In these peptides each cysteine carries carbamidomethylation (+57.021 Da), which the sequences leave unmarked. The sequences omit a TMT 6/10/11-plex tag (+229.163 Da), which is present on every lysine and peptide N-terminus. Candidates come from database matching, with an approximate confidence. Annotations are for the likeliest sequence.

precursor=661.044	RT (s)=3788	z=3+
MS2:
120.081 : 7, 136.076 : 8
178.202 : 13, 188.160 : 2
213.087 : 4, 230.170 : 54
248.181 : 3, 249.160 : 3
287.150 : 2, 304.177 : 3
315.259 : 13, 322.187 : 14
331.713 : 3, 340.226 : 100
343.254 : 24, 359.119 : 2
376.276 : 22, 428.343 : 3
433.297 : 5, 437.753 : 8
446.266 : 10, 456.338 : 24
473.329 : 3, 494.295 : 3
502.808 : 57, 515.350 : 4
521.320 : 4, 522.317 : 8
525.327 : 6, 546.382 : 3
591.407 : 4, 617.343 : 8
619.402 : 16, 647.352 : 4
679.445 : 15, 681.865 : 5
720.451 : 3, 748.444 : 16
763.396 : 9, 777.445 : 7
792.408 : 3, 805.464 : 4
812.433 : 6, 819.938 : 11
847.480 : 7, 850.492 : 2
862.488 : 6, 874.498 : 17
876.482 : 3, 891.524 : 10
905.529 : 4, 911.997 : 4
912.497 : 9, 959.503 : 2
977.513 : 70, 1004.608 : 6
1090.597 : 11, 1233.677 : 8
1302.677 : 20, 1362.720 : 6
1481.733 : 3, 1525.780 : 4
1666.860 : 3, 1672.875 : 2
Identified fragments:
120.081 immonium F
136.076 immonium Y
213.087 internal PD
230.170 intact tag
304.177 internal FR
315.259 a1
331.713 y3-NH3++
340.226 y3++
343.254 b1
359.119 internal EGGD
376.276 y1
428.343 a2
437.753 y5-NH3++
446.266 y5++
456.338 b2
494.295 y6-NH3++
502.808 y6++
515.350 y2-NH3
591.407 a3
617.343 y9++
619.402 b3
679.445 y3
681.865 y10++
720.451 a4
748.444 b4
763.396 y11++
777.445 y4-NH3
805.464 b5
819.938 y12++
862.488 b6
874.498 y5-NH3
891.524 y5
959.503 b7-H2O
977.513 b7
1004.608 y6
1090.597 b8
1233.677 y9
1302.677 b10
1362.720 y10
1525.780 y11
Peptide call: LLYEGGDIPDFRK
Conf.: 99%
Theoretical neutral mass: 1980.1086 Da
Explained intensity: 84%
Bonds covered: 10 of 12
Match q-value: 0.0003
Species: Mus musculus
Residues whose order the peaks leave open: P9-D10, F11-R12

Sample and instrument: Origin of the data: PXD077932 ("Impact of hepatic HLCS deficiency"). Taxon: Mus musculus. Recorded for this sample: run type: fraction series; material: liver; genotype: Hlcs floxed; time: 24 h fasted; tmt mix: eGFP-injected control and iCre-injected Hlcs liver knockout; fraction: 9. The protease here was trypsin. The measurements used Orbitrap Fusion Lumos as the mass spectrometer and HCD for fragmentation.